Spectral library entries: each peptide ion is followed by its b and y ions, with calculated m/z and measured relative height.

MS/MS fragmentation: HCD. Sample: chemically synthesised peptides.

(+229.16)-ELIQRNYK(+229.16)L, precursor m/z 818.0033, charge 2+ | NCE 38
m/z:359.213; y:100; id:b1
m/z:435.274; y:9; id:b5^2+
m/z:461.787; y:6; id:y5^2+
m/z:472.297; y:77; id:b2
m/z:489.360; y:31; id:y2
m/z:492.295; y:8; id:b6^2+
m/z:525.817; y:8; id:y6^2+
m/z:582.359; y:11; id:y7^2+
m/z:585.381; y:51; id:b3
m/z:638.901; y:96; id:y8^2+
m/z:652.423; y:26; id:y3
m/z:713.440; y:29; id:b4
m/z:752.456; y:69; id:b8^2+
m/z:766.466; y:42; id:y4
m/z:869.541; y:25; id:b5
m/z:922.567; y:12; id:y5
m/z:983.584; y:12; id:b6
m/z:1050.626; y:23; id:y6
m/z:1146.647; y:19; id:b7
m/z:1163.710; y:25; id:y7
m/z:1276.794; y:28; id:y8

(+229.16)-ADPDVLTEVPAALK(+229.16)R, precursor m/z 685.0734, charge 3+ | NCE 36
m/z:175.119; y:13; id:y1
m/z:301.207; y:12; id:b1
m/z:416.234; y:85; id:b2
m/z:442.798; y:41; id:y6^2+
m/z:492.332; y:49; id:y7^2+
m/z:513.287; y:2; id:b3
m/z:556.853; y:2; id:y8^2+
m/z:607.377; y:12; id:y9^2+
m/z:628.314; y:50; id:b4
m/z:645.461; y:2; id:y3
m/z:663.919; y:8; id:y10^2+
m/z:713.453; y:26; id:y11^2+
m/z:716.498; y:5; id:y4
m/z:727.382; y:57; id:b5
m/z:787.535; y:6; id:y5
m/z:819.493; y:79; id:y13^2+
m/z:840.466; y:19; id:b6
m/z:877.006; y:7; id:y14^2+
m/z:884.588; y:100; id:y6
m/z:940.051; y:11; id:b14^2+
m/z:941.514; y:5; id:b7
m/z:983.656; y:15; id:y7
m/z:1070.557; y:28; id:b8
m/z:1112.699; y:12; id:y8
m/z:1169.625; y:9; id:b9
m/z:1213.747; y:16; id:y9
m/z:1326.831; y:9; id:y10

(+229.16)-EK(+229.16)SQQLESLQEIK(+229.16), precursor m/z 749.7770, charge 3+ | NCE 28
m/z:358.739; y:5; id:b2^2+
m/z:359.213; y:5; id:b1
m/z:373.734; y:5; id:y4^2+
m/z:376.276; y:59; id:y1
m/z:402.255; y:5; id:b3^2+
m/z:430.276; y:3; id:y5^2+
m/z:466.284; y:16; id:b4^2+
m/z:489.360; y:48; id:y2
m/z:530.314; y:47; id:b5^2+
m/z:586.856; y:56; id:b6^2+
m/z:594.855; y:1; id:y8^2+
m/z:618.402; y:48; id:y3
m/z:651.377; y:100; id:b7^2+
m/z:694.893; y:77; id:b8^2+
m/z:716.471; y:1; id:b2
m/z:746.461; y:49; id:y4
m/z:751.435; y:49; id:b9^2+
m/z:815.464; y:40; id:b10^2+
m/z:859.545; y:11; id:y5
m/z:879.986; y:35; id:b11^2+
m/z:931.561; y:2; id:b4
m/z:936.528; y:11; id:b12^2+
m/z:945.059; y:3; id:y12^2+
m/z:946.577; y:19; id:y6
m/z:1059.620; y:3; id:b5
m/z:1075.620; y:10; id:y7
m/z:1172.704; y:1; id:b6
m/z:1188.704; y:4; id:y8
m/z:1301.747; y:2; id:b7
m/z:1316.762; y:1; id:y9

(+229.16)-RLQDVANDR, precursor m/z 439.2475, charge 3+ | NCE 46
m/z:175.119; y:95; id:y1
m/z:193.639; y:23; id:b1^2+
m/z:290.146; y:8; id:y2
m/z:314.211; y:8; id:b3^2+
m/z:371.724; y:100; id:b4^2+
m/z:386.271; y:8; id:b1
m/z:404.189; y:17; id:y3
m/z:421.258; y:5; id:b5^2+
m/z:475.226; y:48; id:y4
m/z:499.355; y:31; id:b2
m/z:574.294; y:34; id:y5
m/z:627.414; y:7; id:b3
m/z:689.321; y:12; id:y6
m/z:742.441; y:21; id:b4
m/z:817.380; y:6; id:y7

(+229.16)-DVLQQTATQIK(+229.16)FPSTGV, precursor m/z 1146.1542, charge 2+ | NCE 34
m/z:175.108; y:3; id:y2
m/z:276.155; y:7; id:y3
m/z:345.197; y:100; id:b1
m/z:363.187; y:3; id:y4
m/z:444.266; y:93; id:b2
m/z:460.240; y:29; id:y5
m/z:557.350; y:76; id:b3
m/z:607.309; y:18; id:y6
m/z:685.408; y:60; id:b4
m/z:689.401; y:1; id:y11^2+
m/z:813.467; y:38; id:b5
m/z:843.004; y:79; id:b11^2+
m/z:914.514; y:25; id:b6
m/z:916.538; y:49; id:b12^2+
m/z:964.567; y:34; id:y7
m/z:985.552; y:19; id:b7
m/z:1008.580; y:6; id:b14^2+
m/z:1059.104; y:3; id:b15^2+
m/z:1077.651; y:13; id:y8
m/z:1086.599; y:15; id:b8
m/z:1087.615; y:12; id:b16^2+
m/z:1205.709; y:6; id:y9
m/z:1214.658; y:13; id:b9
m/z:1306.757; y:7; id:y10
m/z:1327.742; y:12; id:b10
m/z:1377.794; y:6; id:y11
m/z:1478.842; y:6; id:y12
m/z:1606.900; y:3; id:y13
m/z:1685.000; y:3; id:b11
m/z:1734.959; y:1; id:y14

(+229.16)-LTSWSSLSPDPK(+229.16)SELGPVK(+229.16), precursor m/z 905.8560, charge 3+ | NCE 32
m/z:343.254; y:4; id:b1
m/z:376.276; y:5; id:y1
m/z:444.302; y:2; id:b2
m/z:531.334; y:3; id:b3
m/z:572.397; y:3; id:y3
m/z:629.418; y:6; id:y4
m/z:706.948; y:100; id:y9^2+
m/z:717.413; y:2; id:b4
m/z:742.502; y:3; id:y5
m/z:804.445; y:2; id:b5
m/z:812.987; y:5; id:y11^2+
m/z:856.503; y:4; id:y12^2+
m/z:879.496; y:2; id:b12^2+
m/z:891.477; y:3; id:b6
m/z:956.561; y:1; id:y14^2+
m/z:958.577; y:2; id:y7
m/z:987.533; y:3; id:b14^2+
m/z:1000.077; y:2; id:y15^2+
m/z:1004.561; y:3; id:b7
m/z:1044.075; y:2; id:b15^2+
m/z:1072.586; y:2; id:b16^2+
m/z:1091.593; y:4; id:b8
m/z:1187.157; y:1; id:y18^2+
m/z:1303.673; y:15; id:b10

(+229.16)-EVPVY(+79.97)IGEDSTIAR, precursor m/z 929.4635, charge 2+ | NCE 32
m/z:175.119; y:16; id:y1
m/z:246.156; y:6; id:y2
m/z:359.213; y:61; id:b1
m/z:458.281; y:100; id:b2
m/z:460.288; y:3; id:y4
m/z:547.320; y:40; id:y5
m/z:555.334; y:3; id:b3
m/z:652.300; y:1; id:y11^2+
m/z:654.402; y:7; id:b4
m/z:662.347; y:8; id:y6
m/z:700.826; y:7; id:y12^2+
m/z:791.389; y:2; id:y7
m/z:848.411; y:10; id:y8
m/z:897.432; y:13; id:b5
m/z:961.495; y:4; id:y9
m/z:1010.516; y:6; id:b6
m/z:1067.538; y:2; id:b7
m/z:1196.580; y:3; id:b8
m/z:1204.525; y:5; id:y10
m/z:1311.607; y:10; id:b9
m/z:1400.646; y:50; id:y12
m/z:1499.714; y:10; id:y13
m/z:1683.808; y:2; id:b13

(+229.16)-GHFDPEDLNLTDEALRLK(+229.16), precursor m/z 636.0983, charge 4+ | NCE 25
m/z:212.629; y:8; id:b2^2+
m/z:286.163; y:5; id:b3^2+
m/z:287.192; y:5; id:b1
m/z:343.677; y:100; id:b4^2+
m/z:376.276; y:15; id:y1
m/z:392.203; y:5; id:b5^2+
m/z:415.295; y:8; id:y5^2+
m/z:424.251; y:37; id:b2
m/z:456.724; y:9; id:b6^2+
m/z:479.816; y:26; id:y6^2+
m/z:489.360; y:8; id:y2
m/z:514.238; y:55; id:b7^2+
m/z:537.329; y:12; id:y7^2+
m/z:570.780; y:6; id:b8^2+
m/z:571.319; y:10; id:b3
m/z:587.853; y:50; id:y8^2+
m/z:619.349; y:16; id:y14^3+
m/z:627.801; y:7; id:b9^2+
m/z:644.395; y:40; id:y9^2+

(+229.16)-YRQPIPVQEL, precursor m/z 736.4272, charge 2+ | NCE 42
m/z:132.102; y:31; id:y1
m/z:261.145; y:2; id:y2
m/z:389.203; y:6; id:y3
m/z:393.234; y:14; id:b1
m/z:444.269; y:73; id:b5^2+
m/z:492.795; y:100; id:b6^2+
m/z:542.329; y:31; id:b7^2+
m/z:549.335; y:41; id:b2
m/z:585.324; y:10; id:y5
m/z:606.359; y:29; id:b8^2+
m/z:670.880; y:8; id:b9^2+
m/z:677.393; y:16; id:b3
m/z:774.446; y:14; id:b4
m/z:887.530; y:34; id:b5
m/z:984.583; y:6; id:b6
m/z:1083.651; y:14; id:b7
m/z:1211.710; y:3; id:b8

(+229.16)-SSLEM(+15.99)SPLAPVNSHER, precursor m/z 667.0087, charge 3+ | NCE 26
m/z:175.119; y:3; id:y1
m/z:304.162; y:2; id:y2
m/z:404.234; y:2; id:b2
m/z:419.712; y:37; id:y7^2+
m/z:441.220; y:9; id:y3
m/z:455.230; y:17; id:y8^2+
m/z:517.318; y:11; id:b3
m/z:528.253; y:3; id:y4
m/z:560.299; y:21; id:y10^2+
m/z:603.815; y:3; id:y11^2+
m/z:642.295; y:9; id:y5
m/z:646.361; y:25; id:b4
m/z:741.364; y:5; id:y6
m/z:793.396; y:14; id:b5
m/z:838.417; y:100; id:y7
m/z:880.428; y:42; id:b6
m/z:909.454; y:26; id:y8
m/z:1022.538; y:7; id:y9
m/z:1090.565; y:5; id:b8
m/z:1119.591; y:13; id:y10
m/z:1161.602; y:10; id:b9
m/z:1206.623; y:3; id:y11